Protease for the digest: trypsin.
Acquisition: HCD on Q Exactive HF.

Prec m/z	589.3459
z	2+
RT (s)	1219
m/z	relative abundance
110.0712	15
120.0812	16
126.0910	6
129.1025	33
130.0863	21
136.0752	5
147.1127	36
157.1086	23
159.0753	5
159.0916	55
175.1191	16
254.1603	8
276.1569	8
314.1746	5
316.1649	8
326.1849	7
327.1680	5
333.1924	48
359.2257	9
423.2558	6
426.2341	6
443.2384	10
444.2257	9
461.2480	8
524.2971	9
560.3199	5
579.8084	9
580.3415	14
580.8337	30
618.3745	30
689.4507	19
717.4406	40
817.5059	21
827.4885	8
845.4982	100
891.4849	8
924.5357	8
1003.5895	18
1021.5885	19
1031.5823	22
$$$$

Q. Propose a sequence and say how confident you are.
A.
* RPPPGIVQWK 99%

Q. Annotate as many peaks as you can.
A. 147.11: y1, 333.19: y2, 461.25: y3, 560.32: y4, 827.49: y7, 924.54: y8, 1021.59: y9, 254.16: b2, 618.37: b6, 717.44: b7, 359.23: b7^2+, 845.50: b8, 423.26: b8^2+, 1031.58: b9, 129.10: y1-18, 130.09: y1-17, 316.16: y2-17, 443.24: y3-18, 444.23: y3-17, 689.45: a7, 817.51: a8, 1003.59: a9, 580.34: precursor-18^2+, 580.83: precursor-17^2+, 159.09: imm. W